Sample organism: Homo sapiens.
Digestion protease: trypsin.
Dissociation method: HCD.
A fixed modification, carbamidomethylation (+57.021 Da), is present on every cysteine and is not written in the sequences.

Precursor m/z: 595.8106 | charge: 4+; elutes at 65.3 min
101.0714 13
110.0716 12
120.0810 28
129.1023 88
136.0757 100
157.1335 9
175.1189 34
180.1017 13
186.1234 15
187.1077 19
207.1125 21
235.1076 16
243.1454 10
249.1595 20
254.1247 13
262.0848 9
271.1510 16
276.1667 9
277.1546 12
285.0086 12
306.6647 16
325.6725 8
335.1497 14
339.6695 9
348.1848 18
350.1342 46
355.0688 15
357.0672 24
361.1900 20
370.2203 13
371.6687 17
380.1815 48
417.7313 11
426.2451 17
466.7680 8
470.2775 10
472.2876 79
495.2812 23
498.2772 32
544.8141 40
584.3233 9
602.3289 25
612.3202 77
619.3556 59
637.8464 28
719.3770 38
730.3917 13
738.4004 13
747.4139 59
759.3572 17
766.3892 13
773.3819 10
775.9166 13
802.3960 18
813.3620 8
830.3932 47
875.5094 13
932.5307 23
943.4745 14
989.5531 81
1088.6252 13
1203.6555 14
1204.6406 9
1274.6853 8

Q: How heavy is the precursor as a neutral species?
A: First m/z − 1.00728, then × 4: 2379.213 Da.

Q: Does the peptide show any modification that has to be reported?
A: Yes. Modification(s): oxidation on M6.

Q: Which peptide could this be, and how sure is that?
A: NRVQNM[Oxidation]ALYADVGGKQFPVTR - very high

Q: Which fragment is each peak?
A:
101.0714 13 imm. Q
110.0716 12 none
120.0810 28 imm. F
129.1023 88 none
136.0757 100 imm. Y
157.1335 9 none
175.1189 34 y1
180.1017 13 none
186.1234 15 internal GK
187.1077 19 none
207.1125 21 internal YA-28
235.1076 16 internal YA
243.1454 10 internal GGK
249.1595 20 internal LY-28
254.1247 13 b2-17
262.0848 9 internal NM[Oxidation]
271.1510 16 b2
276.1667 9 y2
277.1546 12 internal LY
285.0086 12 none
306.6647 16 b5^2
325.6725 8 none
335.1497 14 none
339.6695 9 none
348.1848 18 none
350.1342 46 internal YAD
355.0688 15 none
357.0672 24 none
361.1900 20 none
370.2203 13 b3
371.6687 17 b6-17^2
380.1815 48 b6^2
417.7313 11 none
426.2451 17 none
466.7680 8 y8^2
470.2775 10 none
472.2876 79 y4
495.2812 23 y9^2
498.2772 32 b4
544.8141 40 y10^2
584.3233 9 a5
602.3289 25 y11^2
612.3202 77 b5
619.3556 59 y5
637.8464 28 y12^2
719.3770 38 y13^2
730.3917 13 y6-17
738.4004 13 none
747.4139 59 y6
759.3572 17 b6
766.3892 13 none
773.3819 10 none
775.9166 13 y14^2
802.3960 18 a7
813.3620 8 b7-17
830.3932 47 b7
875.5094 13 y7
932.5307 23 y8
943.4745 14 b8
989.5531 81 y9
1088.6252 13 y10
1203.6555 14 y11
1204.6406 9 none
1274.6853 8 y12

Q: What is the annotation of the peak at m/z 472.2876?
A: Identity of m/z 472.2876: y4 - the last 4 residues (PVTR), charge 1+.